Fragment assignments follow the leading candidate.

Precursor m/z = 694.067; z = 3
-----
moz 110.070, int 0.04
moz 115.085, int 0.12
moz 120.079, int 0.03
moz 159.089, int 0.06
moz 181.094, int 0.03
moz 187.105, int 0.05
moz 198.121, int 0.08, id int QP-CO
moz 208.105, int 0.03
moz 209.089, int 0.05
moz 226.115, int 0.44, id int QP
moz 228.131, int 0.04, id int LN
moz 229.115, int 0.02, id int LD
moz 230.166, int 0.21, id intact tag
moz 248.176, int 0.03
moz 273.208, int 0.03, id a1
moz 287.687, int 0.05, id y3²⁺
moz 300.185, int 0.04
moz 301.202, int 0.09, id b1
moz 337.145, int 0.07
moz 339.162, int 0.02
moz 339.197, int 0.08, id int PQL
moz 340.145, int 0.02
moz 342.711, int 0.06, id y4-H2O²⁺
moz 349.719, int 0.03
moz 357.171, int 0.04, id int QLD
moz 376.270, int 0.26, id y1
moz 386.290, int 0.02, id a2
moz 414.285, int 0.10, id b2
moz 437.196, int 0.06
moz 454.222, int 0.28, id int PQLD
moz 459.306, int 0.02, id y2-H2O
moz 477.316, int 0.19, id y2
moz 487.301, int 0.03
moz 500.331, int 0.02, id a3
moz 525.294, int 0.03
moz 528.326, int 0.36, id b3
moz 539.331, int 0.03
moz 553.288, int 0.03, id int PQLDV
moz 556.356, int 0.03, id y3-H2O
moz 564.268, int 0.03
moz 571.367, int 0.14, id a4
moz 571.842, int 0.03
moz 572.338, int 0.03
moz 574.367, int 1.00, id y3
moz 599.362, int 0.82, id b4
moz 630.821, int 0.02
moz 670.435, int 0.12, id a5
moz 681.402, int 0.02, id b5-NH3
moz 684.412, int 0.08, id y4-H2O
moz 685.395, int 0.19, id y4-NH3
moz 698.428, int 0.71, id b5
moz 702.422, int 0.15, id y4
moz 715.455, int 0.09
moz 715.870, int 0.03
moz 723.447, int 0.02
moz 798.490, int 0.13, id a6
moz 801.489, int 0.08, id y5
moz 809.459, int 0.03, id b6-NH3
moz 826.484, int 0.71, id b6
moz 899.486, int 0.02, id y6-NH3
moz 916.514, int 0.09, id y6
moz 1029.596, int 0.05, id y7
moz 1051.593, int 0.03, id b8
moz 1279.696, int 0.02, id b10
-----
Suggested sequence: (tmt)-ALNAVQPQLDVQPTK(tmt), high, 99%
PTMs: a TMT 6/10/11-plex tag on the N-terminus and a TMT 6/10/11-plex tag on K15 | Elemental formula: C87[13C]8H160N22[15N]2O27 | Calculated monoisotopic mass: 2079.2094 Da | Matched intensity: 87% | Bonds covered: 13 of 14 | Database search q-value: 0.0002 | Organism: Mus musculus | Measured neutral mass: 2079.179 Da | Order not fixed by the main ion series: P7-Q8

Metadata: Derived from Mus musculus. Conditions of this sample: run type: fraction series; material: striatum; mixed conditions: vehicle + L-dopa and sitagliptin + L-dopa; fraction: fraction 05. Cleavage enzyme: trypsin. Run on Orbitrap Exploris 240, fragmented with HCD.